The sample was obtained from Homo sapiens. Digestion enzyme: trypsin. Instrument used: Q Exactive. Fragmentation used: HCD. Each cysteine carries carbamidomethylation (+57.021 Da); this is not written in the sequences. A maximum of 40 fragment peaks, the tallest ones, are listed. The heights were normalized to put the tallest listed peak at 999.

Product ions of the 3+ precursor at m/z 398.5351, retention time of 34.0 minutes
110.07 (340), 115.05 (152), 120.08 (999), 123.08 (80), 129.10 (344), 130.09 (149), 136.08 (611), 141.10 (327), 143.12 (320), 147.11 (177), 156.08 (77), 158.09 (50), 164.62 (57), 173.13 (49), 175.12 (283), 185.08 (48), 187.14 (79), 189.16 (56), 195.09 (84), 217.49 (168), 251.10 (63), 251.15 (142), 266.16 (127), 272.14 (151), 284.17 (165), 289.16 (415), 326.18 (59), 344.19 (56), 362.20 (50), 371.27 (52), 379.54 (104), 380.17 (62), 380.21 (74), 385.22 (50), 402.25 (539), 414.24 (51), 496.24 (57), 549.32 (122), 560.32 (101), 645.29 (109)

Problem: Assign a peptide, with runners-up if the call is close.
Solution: K(+114.04)TADDFLNR
Reliability: almost certain

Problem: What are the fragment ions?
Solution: Imm-F = 120.08, y1-NH3 = 158.09, y1 = 175.12, y2-NH3 = 272.14, y2 = 289.16, b2-H2O = 326.18, b2 = 344.19, y3-NH3 = 385.22, y3 = 402.25, y4 = 549.32, b5 = 645.29